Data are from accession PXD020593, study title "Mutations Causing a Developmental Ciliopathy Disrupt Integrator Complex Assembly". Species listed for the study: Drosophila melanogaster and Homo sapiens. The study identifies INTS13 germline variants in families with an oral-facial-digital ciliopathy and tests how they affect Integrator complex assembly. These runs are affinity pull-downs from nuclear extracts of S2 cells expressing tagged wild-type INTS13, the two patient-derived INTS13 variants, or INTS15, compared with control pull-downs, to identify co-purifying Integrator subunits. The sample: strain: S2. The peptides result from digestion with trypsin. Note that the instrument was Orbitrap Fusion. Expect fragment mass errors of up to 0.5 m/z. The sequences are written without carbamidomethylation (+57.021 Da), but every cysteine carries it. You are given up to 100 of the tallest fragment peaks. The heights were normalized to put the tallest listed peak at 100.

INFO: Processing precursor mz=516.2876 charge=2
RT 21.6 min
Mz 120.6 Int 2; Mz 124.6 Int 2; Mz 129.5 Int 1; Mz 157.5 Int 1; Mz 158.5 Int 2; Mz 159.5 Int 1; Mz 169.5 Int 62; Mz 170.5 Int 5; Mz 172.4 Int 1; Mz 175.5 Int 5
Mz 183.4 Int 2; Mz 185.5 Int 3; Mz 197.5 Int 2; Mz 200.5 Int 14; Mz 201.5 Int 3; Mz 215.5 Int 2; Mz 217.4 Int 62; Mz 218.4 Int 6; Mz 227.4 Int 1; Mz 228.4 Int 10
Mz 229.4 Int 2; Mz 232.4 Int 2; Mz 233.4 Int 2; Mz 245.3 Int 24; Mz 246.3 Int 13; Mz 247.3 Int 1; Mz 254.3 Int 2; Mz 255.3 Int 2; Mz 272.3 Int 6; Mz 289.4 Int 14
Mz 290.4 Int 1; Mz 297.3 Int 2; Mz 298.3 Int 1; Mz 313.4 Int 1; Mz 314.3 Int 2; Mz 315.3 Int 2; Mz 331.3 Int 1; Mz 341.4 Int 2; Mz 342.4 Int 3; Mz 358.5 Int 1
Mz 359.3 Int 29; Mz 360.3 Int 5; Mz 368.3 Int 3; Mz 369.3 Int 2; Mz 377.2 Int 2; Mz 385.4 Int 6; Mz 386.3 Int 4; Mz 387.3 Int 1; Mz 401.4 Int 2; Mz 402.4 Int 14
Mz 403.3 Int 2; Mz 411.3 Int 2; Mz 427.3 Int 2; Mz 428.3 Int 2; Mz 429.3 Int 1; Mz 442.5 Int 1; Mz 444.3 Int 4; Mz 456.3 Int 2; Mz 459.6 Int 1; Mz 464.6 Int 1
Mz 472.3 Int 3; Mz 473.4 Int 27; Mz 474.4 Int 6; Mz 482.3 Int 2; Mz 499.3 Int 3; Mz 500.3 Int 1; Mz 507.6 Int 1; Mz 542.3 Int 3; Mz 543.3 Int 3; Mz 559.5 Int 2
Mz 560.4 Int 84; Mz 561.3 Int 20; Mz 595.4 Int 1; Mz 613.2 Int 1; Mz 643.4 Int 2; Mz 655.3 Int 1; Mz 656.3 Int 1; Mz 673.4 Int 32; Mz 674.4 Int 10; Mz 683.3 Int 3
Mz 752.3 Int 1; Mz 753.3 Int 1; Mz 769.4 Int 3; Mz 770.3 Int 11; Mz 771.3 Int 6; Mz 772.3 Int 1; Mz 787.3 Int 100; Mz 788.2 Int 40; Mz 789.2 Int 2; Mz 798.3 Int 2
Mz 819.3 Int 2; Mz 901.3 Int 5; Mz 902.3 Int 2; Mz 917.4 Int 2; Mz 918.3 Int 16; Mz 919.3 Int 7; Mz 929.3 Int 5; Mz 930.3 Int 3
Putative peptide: LMNLSALGGR - 0.99
Formula: C43H78N14O13S
Monoisotopic mass: 1030.5593 Da
Precursor error: +1.3 ppm
Cleavages seen: 7 of 9
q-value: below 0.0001
Source protein: Integrator complex subunit 2 (IntS2, Q9VX31)
Species: Drosophila melanogaster
Neutral mass: 1030.561 Da
Annotation: y3 at 289.4 | y4 at 402.4 | y5 at 473.4 | y6 at 560.4 | y7 at 673.4 | y8 at 787.3 | y9 at 918.3 | b2 at 245.3 | b3 at 359.3 | b4 at 472.3 | y5-17 at 456.3 | y8-18 at 769.4 | b3-18 at 341.4 | a2 at 217.4 | a4 at 444.3 | b3 M+1 at 360.3 | y4 M+1 at 403.3 | y5 M+1 at 474.4 | y6 M+1 at 561.3 | y7 M+1 at 674.4 | y8 M+1 at 788.2 | y9 M+1 at 919.3